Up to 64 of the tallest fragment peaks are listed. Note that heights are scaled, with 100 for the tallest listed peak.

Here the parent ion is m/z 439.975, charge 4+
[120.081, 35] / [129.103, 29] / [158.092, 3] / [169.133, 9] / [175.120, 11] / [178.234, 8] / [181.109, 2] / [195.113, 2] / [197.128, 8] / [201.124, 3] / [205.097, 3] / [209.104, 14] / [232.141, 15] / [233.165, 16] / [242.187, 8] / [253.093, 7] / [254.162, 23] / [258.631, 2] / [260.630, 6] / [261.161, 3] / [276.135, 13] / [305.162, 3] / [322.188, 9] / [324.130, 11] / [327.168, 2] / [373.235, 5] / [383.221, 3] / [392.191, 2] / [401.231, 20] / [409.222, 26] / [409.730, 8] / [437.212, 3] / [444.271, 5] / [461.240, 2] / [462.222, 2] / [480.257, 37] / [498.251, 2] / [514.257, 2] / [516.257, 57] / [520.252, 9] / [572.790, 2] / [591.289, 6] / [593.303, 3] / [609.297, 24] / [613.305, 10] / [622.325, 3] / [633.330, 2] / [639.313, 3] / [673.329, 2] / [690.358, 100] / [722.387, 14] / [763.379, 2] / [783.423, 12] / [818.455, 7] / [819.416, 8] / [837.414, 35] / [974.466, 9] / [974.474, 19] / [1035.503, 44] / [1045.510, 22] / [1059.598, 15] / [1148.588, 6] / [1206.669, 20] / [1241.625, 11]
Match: RPFDPVAHDLEASFR (0.99)
Mods: none; Intensity explained: 62%; Bonds covered: 13 of 14; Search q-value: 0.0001; Precursor neutral mass: 1755.871 Da; Residues the ladder does not order: R1-P2
Ions assigned: b(4) 516.257; b(9) 1035.503; y(4) 480.257; y(7) 837.414; imm. F 120.081; y(3) 409.222; y(5) 609.297; b(2) 254.162; y(9) 1045.510; b(3) 401.231; y(6) 722.387; int. AH 209.104; b(7) 783.423; int. AHD 324.130; y(1) 175.120; y(11) 1241.625; b(5) 613.305; y(2) 322.188; int. PVAHD 520.252; int. PV-CO 169.133; y(8) 974.466; int. PV 197.128; int. HD 253.093; b(10) 1148.588; y(5)-H2O 591.289; a(3) 373.235; b(3)-H2O 383.221; y(1)-NH3 158.092; y(2)-NH3 305.162; int. AHDL 437.212; b(11)++ 639.313; int. AH-CO 181.109; b(4)-H2O 498.251; y(10)++ 572.790; y(9)-H2O++ 514.257; y(3)-NH3 392.191; b(4)++ 258.631

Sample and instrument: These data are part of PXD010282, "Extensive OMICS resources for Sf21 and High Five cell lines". The study's record names Spodoptera frugiperda and Trichoplusia ni. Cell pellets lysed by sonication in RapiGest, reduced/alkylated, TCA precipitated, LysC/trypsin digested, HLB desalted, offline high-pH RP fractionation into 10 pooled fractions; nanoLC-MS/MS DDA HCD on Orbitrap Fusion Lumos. Sample conditions: strain: High Five; material: cells; extract: tryptic peptides, high pH reversed-phase prefractionated; method: MaxQuant Andromeda peak list, HCD FTMS. Protease for the digest: trypsin. Processing: isotope clusters collapsed and converted to charge 1; other peaks left as measured.